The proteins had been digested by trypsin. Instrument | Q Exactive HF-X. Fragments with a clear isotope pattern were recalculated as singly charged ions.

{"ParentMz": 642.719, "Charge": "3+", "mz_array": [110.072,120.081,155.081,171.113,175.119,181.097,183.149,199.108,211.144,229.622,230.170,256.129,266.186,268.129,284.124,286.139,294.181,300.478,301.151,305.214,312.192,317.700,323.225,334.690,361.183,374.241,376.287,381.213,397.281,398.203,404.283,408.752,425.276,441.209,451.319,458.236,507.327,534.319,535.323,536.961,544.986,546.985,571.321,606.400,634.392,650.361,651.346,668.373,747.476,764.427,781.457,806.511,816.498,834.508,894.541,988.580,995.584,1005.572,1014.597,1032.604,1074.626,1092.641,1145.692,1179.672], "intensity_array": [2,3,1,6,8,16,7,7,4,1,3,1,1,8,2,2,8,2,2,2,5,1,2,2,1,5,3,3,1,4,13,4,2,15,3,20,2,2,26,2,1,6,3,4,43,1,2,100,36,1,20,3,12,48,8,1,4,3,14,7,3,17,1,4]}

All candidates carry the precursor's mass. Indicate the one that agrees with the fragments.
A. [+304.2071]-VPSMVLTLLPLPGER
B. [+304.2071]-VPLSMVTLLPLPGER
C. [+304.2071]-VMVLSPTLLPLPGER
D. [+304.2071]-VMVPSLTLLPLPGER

Answer: C ([+304.2071]-VMVLSPTLLPLPGER). Ion types: b and y; matched: 14 for A, 14 for B, 20 for C and 16 for D.

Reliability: 99%
Peak labels: y1 +R (175.119), y3 +GE (361.183), y3 2+ (181.097), y4 +P (458.236), y4 2+ (229.622), y5 +L (571.321), y6 +P (668.373), y6 2+ (334.690), y7 +L (781.457), y8 +L (894.541), y9 +T (995.584), y10 +P (1092.641), y11 +S (1179.672), b1 +[+304.2071]-V (404.283), b2 +M (535.323), b3 +V (634.392), b4 +L (747.476), b5 +S (834.508), b7 +PT (1032.604), b8 +L (1145.692), y4-NH3 (441.209), y6-H2O (650.361), y6-NH3 (651.346), y7-NH3 (764.427), y10-H2O (1074.626), b5-H2O (816.498), b7-H2O (1014.597), a1 (376.287), a2 (507.327), a3 (606.400), a5 (806.511), int(PG) (155.081), int(PT-CO) (171.113), int(LP-CO) (183.149), int(PT) (199.108), int(LP) (211.144), int(SPT-H2O) (268.129), int(PGE) (284.124), int(SPT) (286.139), int(PTL-H2O) (294.181), int(PTL) (312.192), int(PTLL) (425.276), tag ion (305.214)